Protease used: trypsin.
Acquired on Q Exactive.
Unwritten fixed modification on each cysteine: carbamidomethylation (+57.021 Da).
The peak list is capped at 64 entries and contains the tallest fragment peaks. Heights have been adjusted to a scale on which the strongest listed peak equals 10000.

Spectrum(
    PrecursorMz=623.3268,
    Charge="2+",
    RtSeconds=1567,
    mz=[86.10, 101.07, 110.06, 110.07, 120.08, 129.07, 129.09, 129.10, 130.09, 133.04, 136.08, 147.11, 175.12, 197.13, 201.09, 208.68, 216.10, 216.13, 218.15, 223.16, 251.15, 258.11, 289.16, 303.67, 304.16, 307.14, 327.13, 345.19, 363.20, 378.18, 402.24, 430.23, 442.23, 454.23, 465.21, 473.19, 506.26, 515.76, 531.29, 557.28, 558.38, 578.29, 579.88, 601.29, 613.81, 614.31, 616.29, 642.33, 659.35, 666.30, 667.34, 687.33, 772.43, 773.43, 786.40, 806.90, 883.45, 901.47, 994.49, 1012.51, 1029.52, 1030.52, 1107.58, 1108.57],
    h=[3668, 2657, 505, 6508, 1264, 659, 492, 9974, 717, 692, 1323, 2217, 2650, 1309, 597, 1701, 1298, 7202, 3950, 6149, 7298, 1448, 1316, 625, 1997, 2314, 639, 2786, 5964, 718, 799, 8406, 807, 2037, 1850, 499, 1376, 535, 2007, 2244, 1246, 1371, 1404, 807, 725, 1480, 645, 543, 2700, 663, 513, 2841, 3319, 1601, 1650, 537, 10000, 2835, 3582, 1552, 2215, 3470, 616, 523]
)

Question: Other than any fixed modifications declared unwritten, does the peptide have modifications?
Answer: No modifications to list.

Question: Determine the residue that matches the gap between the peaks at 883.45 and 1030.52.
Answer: It works out to 147.07, which fits phenylalanine (F) (residue mass 147.07).

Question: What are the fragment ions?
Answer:
mz,ion
147.11,y1 +K
218.15,y2 +A
430.23,y4 +PD
616.29,y6 +AD
687.33,y7 +A
786.40,y8 +V
883.45,y9 +P
442.23,y9(2+)
1030.52,y10 +F
515.76,y10(2+)
216.13,b2 +SK
363.20,b3 +F
129.10,y1-18
130.09,y1-17
1012.51,y10-18
345.19,b3-18
258.11,int(AAD)
454.23,int(PVAAD)
120.08,imm. F

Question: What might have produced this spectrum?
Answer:
#1 SKFPVAADPDAK: confident, 99%